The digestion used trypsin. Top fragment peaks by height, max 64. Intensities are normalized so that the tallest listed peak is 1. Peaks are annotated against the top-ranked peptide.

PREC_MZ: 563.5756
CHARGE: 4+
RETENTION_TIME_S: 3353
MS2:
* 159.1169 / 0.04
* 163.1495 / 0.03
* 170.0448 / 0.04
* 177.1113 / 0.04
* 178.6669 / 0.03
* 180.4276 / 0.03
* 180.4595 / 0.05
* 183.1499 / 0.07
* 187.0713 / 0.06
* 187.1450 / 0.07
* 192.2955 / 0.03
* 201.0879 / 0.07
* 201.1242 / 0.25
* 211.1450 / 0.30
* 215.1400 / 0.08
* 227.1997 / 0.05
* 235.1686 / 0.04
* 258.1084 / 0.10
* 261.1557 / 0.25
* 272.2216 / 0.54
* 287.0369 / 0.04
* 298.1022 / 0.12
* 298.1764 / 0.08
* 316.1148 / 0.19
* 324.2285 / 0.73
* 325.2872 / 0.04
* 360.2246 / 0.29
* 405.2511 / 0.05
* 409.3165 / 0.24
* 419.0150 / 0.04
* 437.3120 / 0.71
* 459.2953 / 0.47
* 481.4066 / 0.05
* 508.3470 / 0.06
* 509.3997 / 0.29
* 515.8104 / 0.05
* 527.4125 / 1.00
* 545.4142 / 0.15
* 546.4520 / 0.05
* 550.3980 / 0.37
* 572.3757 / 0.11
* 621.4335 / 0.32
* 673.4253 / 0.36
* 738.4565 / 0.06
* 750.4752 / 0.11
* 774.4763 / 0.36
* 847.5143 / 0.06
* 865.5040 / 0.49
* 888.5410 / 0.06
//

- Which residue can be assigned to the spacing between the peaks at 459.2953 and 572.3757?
  Here the gap is 113.0804, a match for leucine or isoleucine (L/I) with its residue mass of 113.0841.

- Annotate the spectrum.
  {"a(2)": 183.1499, "int EG": 187.0713, "int LT-CO": 187.1450, "int AE": 201.0879, "b(2)": 211.1450, "int LT": 215.1400, "int GEA": 258.1084, "y(2)": 261.1557, "int AED-H2O": 298.1022, "int AED": 316.1148, "b(3)": 324.2285, "y(3)": 360.2246, "a(4)": 409.3165, "b(4)": 437.3120, "y(4)": 459.2953, "b(5)": 550.3980, "y(5)": 572.3757, "b(6)": 621.4335, "y(6)": 673.4253, "b(7)": 750.4752, "y(7)": 774.4763, "b(8)": 865.5040}

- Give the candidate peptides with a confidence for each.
  PLLIIAEDIEGEALTTLVVNK
Estimated probability: 99%

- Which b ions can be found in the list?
  b2, b3, b4, b5, b6, b7 and b8.

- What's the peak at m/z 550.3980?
  The ion b(5) accounts for m/z 550.3980: the first 5 residues (PLLII), charge 1+.

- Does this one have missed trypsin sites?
  None.

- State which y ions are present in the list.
  y2, y3, y4, y5, y6 and y7.